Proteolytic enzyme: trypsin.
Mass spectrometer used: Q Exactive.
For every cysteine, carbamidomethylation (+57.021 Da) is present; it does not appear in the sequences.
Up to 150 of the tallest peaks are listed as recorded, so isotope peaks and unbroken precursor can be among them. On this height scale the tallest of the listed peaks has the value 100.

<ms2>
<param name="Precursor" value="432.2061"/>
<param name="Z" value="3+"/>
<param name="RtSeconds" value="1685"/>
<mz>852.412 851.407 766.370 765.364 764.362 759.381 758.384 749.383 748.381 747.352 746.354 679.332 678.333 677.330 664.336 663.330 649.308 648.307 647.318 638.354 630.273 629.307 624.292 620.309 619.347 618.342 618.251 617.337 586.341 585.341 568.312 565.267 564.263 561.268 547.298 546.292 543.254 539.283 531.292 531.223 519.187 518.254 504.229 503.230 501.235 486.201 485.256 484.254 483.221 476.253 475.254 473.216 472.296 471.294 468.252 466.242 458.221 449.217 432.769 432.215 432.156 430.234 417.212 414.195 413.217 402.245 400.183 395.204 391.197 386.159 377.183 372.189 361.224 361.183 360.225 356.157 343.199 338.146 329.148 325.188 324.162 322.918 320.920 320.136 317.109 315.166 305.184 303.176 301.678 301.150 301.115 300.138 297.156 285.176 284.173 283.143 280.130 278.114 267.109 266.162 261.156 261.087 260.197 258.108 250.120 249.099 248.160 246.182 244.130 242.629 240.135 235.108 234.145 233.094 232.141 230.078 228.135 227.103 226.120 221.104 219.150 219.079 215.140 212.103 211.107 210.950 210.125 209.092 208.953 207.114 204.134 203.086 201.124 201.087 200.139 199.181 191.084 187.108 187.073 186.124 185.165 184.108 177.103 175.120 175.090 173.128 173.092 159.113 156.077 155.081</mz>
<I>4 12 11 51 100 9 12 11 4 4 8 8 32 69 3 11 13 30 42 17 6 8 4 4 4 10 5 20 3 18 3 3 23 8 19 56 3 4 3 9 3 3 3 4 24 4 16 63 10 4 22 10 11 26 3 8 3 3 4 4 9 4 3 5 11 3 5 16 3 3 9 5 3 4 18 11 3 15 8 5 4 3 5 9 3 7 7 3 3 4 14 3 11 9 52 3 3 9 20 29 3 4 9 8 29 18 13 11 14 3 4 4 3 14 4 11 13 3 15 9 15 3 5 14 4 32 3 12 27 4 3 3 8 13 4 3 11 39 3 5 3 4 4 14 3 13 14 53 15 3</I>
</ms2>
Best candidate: DKAEGFYAEHK
Match probability: 0.99
Alternative assignments: none close
Formula: C58H83N15O19; Precursor mass error: -1.9 ppm; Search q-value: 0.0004; Residues the ladder does not order: D1-K2, H10-K11
Fragment matches:
y4	484.254
y2	284.173
y5	647.318
b6	648.307
y2-H2O	266.162
b5	501.235
y3-H2O	395.204
y4 isotope	485.256
int AEH	338.146
b2-H2O	226.120
b2	244.130
b6 isotope	649.308
y7	851.407
b3-H2O	297.156
y3	413.217
b5-H2O	483.221
int AEH-H2O	320.136
y2 isotope	285.176
y5-H2O	629.307
int AEG	258.108
y4-H2O	466.242
b3	315.166
y5 2+	324.162
y7 isotope	852.412
y3 2+	207.114
a6	620.309
b2-NH3	227.103
y4 2+	242.629